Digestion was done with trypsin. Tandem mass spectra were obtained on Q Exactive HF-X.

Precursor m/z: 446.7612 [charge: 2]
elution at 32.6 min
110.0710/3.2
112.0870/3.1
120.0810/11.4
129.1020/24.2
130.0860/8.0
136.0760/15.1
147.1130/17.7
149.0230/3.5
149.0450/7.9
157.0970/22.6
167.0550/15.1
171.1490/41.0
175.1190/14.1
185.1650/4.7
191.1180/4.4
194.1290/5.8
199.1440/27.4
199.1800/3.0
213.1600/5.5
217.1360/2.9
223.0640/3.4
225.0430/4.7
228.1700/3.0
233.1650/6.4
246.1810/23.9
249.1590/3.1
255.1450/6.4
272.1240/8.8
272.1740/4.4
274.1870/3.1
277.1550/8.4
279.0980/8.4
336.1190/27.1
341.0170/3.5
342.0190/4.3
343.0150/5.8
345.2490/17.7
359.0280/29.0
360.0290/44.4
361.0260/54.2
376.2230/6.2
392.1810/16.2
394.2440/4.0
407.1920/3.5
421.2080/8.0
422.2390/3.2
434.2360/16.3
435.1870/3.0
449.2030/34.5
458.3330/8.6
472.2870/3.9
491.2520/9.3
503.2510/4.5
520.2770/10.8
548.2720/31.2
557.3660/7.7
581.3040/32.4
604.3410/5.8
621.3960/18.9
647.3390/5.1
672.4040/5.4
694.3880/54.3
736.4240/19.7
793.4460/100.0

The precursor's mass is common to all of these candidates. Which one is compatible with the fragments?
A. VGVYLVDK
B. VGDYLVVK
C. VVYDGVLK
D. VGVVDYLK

The peptide is VGDYLVVK (B). Compare the matched b and y ions: 4 for A, 12 for B, 4 for C and 4 for D.

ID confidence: 99%
Fragment matches: y1 +K = 147.1130, y2 +V = 246.1810, y3 +V = 345.2490, y4 +L = 458.3330, y5 +Y = 621.3960, y6 +D = 736.4240, y7 +G = 793.4460, b2 +VG = 157.0970, b3 +D = 272.1240, b4 +Y = 435.1870, b5 +L = 548.2720, b6 +V = 647.3390, y1-NH3 = 130.0860, y2-H2O = 228.1700, a2 = 129.1020, a4 = 407.1920, a5 = 520.2770, int GDY = 336.1190, int YLV = 376.2230, int DYL = 392.1810, int GDYL = 449.2030, int DYLV = 491.2520, Imm-Y = 136.0760